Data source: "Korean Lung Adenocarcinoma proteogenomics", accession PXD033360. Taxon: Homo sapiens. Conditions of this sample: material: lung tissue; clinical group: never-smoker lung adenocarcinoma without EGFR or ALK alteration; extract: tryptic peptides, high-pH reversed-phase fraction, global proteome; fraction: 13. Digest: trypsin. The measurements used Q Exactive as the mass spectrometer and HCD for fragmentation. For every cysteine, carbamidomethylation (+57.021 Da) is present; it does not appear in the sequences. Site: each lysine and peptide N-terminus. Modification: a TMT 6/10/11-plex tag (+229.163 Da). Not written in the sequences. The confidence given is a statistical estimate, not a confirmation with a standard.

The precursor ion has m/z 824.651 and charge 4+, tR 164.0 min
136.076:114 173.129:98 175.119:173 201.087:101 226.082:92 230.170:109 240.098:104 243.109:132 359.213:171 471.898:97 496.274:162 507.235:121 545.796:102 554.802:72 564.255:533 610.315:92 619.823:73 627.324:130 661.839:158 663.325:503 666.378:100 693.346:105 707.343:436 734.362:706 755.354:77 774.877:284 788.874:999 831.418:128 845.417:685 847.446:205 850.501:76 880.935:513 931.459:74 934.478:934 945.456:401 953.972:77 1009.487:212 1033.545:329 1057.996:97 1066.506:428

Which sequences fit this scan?
EHPDRFIECYIAEQNMVSIAVGCATR (0.99)

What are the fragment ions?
{"imm(Y)": 136.076, "y1": 175.119, "internal AE": 201.087, "cleaved tag": 230.170, "internal QN": 243.109, "b1": 359.213, "b9^3+": 471.898, "b2": 496.274, "y4": 507.235, "y5": 564.255, "b8^2+": 627.324, "y6": 663.325, "b9^2+": 707.343, "y7": 734.362, "b10^2+": 788.874, "b11^2+": 845.417, "y8": 847.446, "b12^2+": 880.935, "y9": 934.478, "b13^2+": 945.456, "b14^2+": 1009.487, "y10": 1033.545, "b15-17^2+": 1057.996, "b15^2+": 1066.506}

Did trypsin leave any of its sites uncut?
Cleavage was missed after R5, for a total of 1.

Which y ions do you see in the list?
y1, y4, y5, y6, y7, y8, y9 and y10.

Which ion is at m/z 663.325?
m/z 663.325: y6, the last 6 residues (VGCATR), charge 1+.

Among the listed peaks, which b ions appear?
b1, b2, b8, b9, b10, b11, b12, b13, b14 and b15.